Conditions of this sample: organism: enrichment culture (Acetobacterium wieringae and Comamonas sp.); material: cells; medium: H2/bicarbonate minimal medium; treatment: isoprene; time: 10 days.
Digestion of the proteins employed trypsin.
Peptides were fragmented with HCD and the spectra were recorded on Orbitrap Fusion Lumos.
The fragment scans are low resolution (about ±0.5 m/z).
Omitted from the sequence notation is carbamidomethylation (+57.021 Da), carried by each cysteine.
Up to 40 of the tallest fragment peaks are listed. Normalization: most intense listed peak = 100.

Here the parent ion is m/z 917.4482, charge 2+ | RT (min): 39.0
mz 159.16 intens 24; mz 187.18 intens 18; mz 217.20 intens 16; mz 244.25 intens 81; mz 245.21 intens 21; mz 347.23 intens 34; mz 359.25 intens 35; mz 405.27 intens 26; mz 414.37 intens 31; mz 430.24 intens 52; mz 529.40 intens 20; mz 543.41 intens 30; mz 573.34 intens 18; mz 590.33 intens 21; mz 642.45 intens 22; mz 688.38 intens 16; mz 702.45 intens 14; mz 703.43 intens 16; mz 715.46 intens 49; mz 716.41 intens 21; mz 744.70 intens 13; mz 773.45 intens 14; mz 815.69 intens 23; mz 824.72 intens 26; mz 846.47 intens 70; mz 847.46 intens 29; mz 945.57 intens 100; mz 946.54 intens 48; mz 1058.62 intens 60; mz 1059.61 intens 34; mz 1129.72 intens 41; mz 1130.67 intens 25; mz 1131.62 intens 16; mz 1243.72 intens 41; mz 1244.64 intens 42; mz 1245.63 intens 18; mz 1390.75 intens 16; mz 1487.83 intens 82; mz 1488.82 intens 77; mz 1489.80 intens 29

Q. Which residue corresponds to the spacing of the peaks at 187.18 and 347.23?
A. The residue matching the gap of 160.05 is cysteine (C) with carbamidomethylation, residue mass 160.03.

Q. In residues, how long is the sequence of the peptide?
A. 17 amino acid residues.

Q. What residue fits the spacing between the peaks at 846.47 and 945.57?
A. That is a gap of 99.10, so it matches valine (V) (residue mass 99.07).

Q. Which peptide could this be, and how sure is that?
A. SVCPFNAIVMGEDGLPK
Chance of being right: 99%

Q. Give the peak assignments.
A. 159.16 -> a2 | 187.18 -> b2 | 244.25 -> y2 | 347.23 -> b3 | 414.37 -> y4 | 529.40 -> y5 | 573.34 -> b5-H2O | 688.38 -> b6-NH3 | 715.46 -> y7 | 716.41 -> y7 isotope | 744.70 -> y14++ | 815.69 -> y15-H2O++ | 824.72 -> y15++ | 846.47 -> y8 | 847.46 -> y8 isotope | 945.57 -> y9 | 946.54 -> y9 isotope | 1058.62 -> y10 | 1059.61 -> y10 isotope | 1129.72 -> y11 | 1130.67 -> y11 isotope | 1243.72 -> y12 | 1390.75 -> y13 | 1487.83 -> y14 | 1488.82 -> y14 isotope

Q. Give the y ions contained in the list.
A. y2, y4, y5, y7, y8, y9, y10, y11, y12, y13, y14 and y15.

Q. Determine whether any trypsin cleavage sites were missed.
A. No missed cleavages.

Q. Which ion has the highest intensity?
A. m/z 945.57 is identified as y9, representing the last 9 residues (VMGEDGLPK), charge 1+.